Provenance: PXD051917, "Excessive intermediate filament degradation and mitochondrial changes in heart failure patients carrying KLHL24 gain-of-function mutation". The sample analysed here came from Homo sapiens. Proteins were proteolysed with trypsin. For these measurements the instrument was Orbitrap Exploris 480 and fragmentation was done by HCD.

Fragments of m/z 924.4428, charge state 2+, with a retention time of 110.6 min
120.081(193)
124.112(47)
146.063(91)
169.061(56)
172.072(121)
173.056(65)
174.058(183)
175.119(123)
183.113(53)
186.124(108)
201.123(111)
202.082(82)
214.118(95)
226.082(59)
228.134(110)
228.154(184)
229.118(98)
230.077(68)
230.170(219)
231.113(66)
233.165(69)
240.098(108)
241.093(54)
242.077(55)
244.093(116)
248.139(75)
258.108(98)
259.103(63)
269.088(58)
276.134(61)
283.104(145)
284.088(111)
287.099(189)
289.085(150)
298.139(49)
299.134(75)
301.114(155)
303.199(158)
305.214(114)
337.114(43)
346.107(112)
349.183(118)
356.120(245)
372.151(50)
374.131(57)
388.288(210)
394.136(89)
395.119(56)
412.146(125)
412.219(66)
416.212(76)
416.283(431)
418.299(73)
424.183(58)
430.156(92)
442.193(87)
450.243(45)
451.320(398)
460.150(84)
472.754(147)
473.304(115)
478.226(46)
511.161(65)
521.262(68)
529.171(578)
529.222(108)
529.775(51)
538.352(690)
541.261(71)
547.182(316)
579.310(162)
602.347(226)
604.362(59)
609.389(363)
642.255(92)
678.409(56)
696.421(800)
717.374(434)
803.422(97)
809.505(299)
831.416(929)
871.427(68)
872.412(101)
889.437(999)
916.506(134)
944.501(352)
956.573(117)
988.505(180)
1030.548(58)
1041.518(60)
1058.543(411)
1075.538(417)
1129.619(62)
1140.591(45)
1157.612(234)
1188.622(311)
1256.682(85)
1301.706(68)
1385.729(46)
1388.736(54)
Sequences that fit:
  (ac)-MDGNSLLSVPSNLESSR [high]
Mods: acetylation on the N-terminus; Formula: C75H126N22O30S; Calculated mass: 1846.8731 Da; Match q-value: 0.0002; From protein: A-kinase anchor protein SPHKAP (SPHKAP, Q2M3C7); Protein positions: 1-17; Organism: Homo sapiens; Precursor neutral mass: 1846.871 Da; Order not fixed by the main ion series: P10-L13
Fragment annotation:
- y1 +R, 175.12
- y3 +SS, 349.18
- y4 +E, 478.23
- y8, 889.44
- y9 +V, 988.51
- y10 +S, 1075.54
- y11 +L, 1188.62
- y12 +L, 1301.71
- y13 +S, 1388.74
- b1 +(ac)-M, 174.06
- b2 +D, 289.09
- b3 +G, 346.11
- b4 +N, 460.15
- b5 +S, 547.18
- y8-18, 871.43
- y8-17, 872.41
- b5-18, 529.17
- b6-18, 642.26
- a1, 146.06
- GNS-18 internal, 241.09
- GNS internal, 259.10
- DGN internal, 287.10
- PSN internal, 299.13
- DGNS internal, 374.13
- PSNL internal, 412.22
- PSNLE internal, 541.26
Probable co-eluting peptide: (tmtpro)-LGEDNINVVEGNEQFISASK(tmtpro)/3 at m/z 924.49, with y1 451.32, y2 538.35, b3 604.36, y3 609.39, y4 696.42, y5 809.51, y6 956.57